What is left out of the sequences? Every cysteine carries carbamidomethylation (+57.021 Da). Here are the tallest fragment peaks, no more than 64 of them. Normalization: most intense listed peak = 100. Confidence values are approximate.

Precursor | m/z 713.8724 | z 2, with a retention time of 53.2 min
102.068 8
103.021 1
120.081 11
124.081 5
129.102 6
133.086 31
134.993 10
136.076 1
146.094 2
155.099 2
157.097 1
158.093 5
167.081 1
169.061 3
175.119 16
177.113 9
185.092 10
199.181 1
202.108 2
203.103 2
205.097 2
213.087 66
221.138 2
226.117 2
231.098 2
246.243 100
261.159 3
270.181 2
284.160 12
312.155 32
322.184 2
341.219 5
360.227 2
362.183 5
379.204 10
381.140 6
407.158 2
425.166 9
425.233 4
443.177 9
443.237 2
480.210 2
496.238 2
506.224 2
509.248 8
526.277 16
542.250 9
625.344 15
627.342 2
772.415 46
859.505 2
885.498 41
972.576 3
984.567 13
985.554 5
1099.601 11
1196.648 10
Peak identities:
- y1, 175.119
- y2, 322.184
- y3, 379.204
- y4, 526.277
- y5, 625.344
- y6, 772.415
- y7, 885.498
- y8, 984.567
- y9, 1099.601
- y10, 1196.648
- b2, 231.098
- b4, 443.177
- b5, 542.250
- y1-NH3, 158.093
- y3-NH3, 362.183
- y4-NH3, 509.248
- b2-H2O, 213.087
- b4-H2O, 425.166
- a2, 203.103
- FG internal, 205.097
- IF internal, 261.159
- PDV internal, 312.155
- VIF internal, 360.227
- imm. F, 120.081
Best match: (fo)-TTPDVIFVFGFR
Match confidence: good
Alternatives: none
Theoretical neutral mass: 1425.7293 Da; Bonds covered: 10 of 11; Source protein: Small ribosomal subunit protein eS24 (Rps24, P62849); Residues: 50-61; Taxon: Mus musculus

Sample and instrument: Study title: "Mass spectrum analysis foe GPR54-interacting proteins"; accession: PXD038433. Sample from Mus musculus. Conditions of this sample: strain: RAW264.7; material: macrophage cell line whole-cell lysate; time: 20 minutes; extract: anti-Gpr54 immunoprecipitation, on-bead tryptic digest. Proteins were cut into peptides with trypsin. Instrument = Q Exactive; fragmentation = HCD.